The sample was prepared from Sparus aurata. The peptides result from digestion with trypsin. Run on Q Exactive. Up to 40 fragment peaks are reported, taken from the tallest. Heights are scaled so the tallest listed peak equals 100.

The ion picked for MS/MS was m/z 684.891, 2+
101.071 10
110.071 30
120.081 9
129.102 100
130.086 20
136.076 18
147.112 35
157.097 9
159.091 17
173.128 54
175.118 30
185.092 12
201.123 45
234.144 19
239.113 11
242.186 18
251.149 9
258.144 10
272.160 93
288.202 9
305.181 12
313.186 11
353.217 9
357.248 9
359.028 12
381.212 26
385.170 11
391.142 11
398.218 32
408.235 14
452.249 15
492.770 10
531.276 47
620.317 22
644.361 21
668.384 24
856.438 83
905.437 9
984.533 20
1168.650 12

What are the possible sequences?
SIALKPDIPSAEK [0.99]

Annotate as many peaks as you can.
{"y1-H2O": 129.102, "b3": 272.160, "y8": 856.438, "a2": 173.128, "y5": 531.276, "b2": 201.123, "y1": 147.112, "y6": 644.361, "y1-NH3": 130.086, "y9": 984.533, "int. LK": 242.186, "int. PS": 185.092, "y11": 1168.650, "int. PSAE": 385.170, "y2-H2O": 258.144, "y9²⁺": 492.770, "int. PS-CO": 157.097}

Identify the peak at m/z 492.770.
The ion y9²⁺ accounts for m/z 492.770: the last 9 residues (KPDIPSAEK), charge 2+.

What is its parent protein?
Osteoclast-stimulating factor 1 (CD2AP, A0A671TZT2), residues 371 to 383.